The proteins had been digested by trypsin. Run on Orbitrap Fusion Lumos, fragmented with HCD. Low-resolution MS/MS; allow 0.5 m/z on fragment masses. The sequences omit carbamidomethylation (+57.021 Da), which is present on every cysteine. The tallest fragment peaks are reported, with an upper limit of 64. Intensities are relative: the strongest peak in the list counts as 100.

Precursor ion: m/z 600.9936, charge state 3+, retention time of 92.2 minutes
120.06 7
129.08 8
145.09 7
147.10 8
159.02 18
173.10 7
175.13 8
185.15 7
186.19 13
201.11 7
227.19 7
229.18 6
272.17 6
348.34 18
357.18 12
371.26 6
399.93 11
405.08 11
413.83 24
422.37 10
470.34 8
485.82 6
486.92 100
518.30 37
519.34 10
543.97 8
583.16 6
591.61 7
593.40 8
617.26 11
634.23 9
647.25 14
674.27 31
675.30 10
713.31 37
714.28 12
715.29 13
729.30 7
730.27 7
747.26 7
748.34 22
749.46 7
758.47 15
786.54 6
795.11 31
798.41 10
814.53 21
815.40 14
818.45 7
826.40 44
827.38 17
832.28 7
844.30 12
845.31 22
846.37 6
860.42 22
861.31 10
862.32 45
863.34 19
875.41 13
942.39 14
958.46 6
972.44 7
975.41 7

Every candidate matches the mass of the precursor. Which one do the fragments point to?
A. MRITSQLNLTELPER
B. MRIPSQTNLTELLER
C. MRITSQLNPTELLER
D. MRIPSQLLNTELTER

Candidate D, MRIPSQLLNTELTER. Matched fragment ions of the b and y series: 4 for A, 6 for B, 4 for C and 13 for D.

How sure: 99%
Peak annotations: 175.13 is y1; 405.08 is y3; 518.30 is y4; 647.25 is y5; 748.34 is y6; 862.32 is y7; 975.41 is y8; 201.11 is b3++; 713.31 is b6; 357.18 is b6++; 826.40 is b7; 413.83 is b7++; 730.27 is y6-H2O; 845.31 is y7-NH3; 958.46 is y8-NH3; 519.34 is y4 isotope; 714.28 is b6 isotope; 827.38 is b7 isotope; 846.37 is y7-NH3 isotope; 863.34 is y7 isotope